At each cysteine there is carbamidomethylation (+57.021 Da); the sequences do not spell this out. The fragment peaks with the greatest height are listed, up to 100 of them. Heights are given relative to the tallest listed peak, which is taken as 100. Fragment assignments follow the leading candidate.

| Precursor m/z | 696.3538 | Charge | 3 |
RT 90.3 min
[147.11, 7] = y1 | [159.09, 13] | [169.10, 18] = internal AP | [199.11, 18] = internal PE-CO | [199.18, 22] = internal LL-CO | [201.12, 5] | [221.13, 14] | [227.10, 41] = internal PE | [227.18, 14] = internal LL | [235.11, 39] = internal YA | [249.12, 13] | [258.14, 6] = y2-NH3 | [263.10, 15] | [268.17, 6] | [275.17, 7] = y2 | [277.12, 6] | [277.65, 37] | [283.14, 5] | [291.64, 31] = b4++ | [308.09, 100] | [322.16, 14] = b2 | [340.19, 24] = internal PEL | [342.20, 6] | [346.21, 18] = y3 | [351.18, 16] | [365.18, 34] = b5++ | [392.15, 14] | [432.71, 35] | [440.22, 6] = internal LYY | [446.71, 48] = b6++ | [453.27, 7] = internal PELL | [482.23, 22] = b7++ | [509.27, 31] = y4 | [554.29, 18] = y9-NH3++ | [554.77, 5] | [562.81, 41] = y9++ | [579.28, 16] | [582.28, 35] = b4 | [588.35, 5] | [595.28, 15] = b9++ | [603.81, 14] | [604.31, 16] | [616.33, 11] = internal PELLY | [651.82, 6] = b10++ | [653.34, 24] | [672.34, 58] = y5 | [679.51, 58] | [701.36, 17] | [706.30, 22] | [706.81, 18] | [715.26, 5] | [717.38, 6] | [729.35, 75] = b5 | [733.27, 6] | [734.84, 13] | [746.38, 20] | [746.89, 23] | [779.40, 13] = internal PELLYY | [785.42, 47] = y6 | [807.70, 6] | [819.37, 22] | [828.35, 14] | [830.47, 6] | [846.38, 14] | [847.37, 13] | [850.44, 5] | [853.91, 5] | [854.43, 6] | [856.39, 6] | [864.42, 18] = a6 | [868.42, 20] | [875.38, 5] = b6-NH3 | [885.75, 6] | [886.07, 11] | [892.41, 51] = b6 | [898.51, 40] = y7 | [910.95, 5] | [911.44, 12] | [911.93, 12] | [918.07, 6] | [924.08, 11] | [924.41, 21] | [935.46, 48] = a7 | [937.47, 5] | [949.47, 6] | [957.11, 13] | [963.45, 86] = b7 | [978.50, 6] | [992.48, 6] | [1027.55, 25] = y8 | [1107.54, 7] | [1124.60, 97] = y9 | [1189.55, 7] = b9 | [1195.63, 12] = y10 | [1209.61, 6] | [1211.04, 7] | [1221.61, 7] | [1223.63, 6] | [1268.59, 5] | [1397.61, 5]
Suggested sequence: (fo)-RHPYFYAPELLYYAQK
Assignment confidence: fairly confident, 85%
Alternatives: none close
Modified residues: formylation on the N-terminus | Precursor error: +4.0 ppm | Measured neutral mass: 2086.040 Da

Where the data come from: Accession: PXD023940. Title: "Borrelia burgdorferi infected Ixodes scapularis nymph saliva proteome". Recorded for this sample: organism: Ixodes scapularis; material: saliva. Proteins were digested with trypsin. Instrument used: Q Exactive.